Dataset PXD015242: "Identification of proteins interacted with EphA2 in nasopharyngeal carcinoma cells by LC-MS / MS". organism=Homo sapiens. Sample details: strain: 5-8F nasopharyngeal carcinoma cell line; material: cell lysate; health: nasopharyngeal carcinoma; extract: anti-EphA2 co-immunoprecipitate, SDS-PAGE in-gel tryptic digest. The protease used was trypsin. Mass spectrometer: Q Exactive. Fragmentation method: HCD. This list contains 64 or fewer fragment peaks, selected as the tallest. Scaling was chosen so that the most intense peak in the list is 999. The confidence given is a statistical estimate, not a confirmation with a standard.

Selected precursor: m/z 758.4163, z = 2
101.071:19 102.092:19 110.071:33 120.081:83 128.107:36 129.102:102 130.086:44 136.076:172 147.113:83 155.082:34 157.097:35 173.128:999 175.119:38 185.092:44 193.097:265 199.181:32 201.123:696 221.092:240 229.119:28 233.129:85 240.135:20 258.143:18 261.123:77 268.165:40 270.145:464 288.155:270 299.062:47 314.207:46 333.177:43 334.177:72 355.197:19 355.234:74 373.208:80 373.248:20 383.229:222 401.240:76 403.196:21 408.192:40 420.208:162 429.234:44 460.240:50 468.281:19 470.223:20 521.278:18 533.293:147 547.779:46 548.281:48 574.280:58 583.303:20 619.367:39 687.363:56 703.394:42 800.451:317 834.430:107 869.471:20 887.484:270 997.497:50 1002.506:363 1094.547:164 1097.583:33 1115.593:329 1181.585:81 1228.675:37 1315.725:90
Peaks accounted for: none made
Candidate peptides: no confident match
Measured neutral mass: 1514.818 Da